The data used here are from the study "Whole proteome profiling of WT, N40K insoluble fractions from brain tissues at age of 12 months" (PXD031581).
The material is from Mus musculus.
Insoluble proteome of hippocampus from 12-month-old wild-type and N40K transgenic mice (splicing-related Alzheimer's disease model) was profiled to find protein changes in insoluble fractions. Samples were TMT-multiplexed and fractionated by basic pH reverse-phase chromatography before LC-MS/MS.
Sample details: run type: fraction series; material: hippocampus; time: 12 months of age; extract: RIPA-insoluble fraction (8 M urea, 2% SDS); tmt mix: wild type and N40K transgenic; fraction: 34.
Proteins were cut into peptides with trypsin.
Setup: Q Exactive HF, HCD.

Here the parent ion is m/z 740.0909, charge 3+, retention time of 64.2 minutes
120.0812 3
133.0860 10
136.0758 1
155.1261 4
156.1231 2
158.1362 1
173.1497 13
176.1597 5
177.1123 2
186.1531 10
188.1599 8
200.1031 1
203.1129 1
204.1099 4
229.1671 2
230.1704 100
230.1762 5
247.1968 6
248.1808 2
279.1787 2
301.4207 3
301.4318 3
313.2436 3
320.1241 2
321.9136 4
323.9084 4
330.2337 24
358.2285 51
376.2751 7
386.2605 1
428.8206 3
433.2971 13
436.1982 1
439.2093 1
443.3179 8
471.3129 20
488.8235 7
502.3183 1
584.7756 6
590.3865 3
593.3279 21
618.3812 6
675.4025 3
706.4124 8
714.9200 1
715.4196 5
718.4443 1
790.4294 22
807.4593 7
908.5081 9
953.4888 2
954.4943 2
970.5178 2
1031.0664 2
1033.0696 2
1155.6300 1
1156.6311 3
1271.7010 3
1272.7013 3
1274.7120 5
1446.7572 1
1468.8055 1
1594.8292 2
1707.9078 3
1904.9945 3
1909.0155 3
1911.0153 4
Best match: (tmt)-QIFGDYK(tmt)TTIC(cam)GK(tmt)
How sure: 99%
Close rivals: nothing close
PTMs: a TMT 6/10/11-plex tag on the N-terminus, a TMT 6/10/11-plex tag on K7, carbamidomethylation on C11 and a TMT 6/10/11-plex tag on K13 | Formula: C92[13C]12H167N20[15N]3O27S | Precursor error: +3.3 ppm | Intensity explained: 66% | Bond coverage: 12 of 12 | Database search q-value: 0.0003 | From protein: Myelin proteolipid protein (Plp1, P60202) | Location: 99-111 | Protein's organism: Mus musculus | Measured neutral mass: 2217.251 Da | Order taken from the database: none
Peak annotations: 376.2751 y1 +K(tmt); 433.2971 y2 +G; 593.3279 y3 +C(cam); 706.4124 y4 +I; 807.4593 y5 +T; 908.5081 y6 +T; 714.9200 y8^2+ +YK(tmt); 358.2285 b1 +(tmt)-Q; 471.3129 b2 +I; 618.3812 b3 +F; 675.4025 b4 +G; 790.4294 b5 +D; 953.4888 b6 +Y; 330.2337 a1; 443.3179 a2; 590.3865 a3; 320.1241 internal FGD; 120.0812 imm(F); 136.0758 imm(Y); 230.1704 whole tag; 954.4943 b6 M+1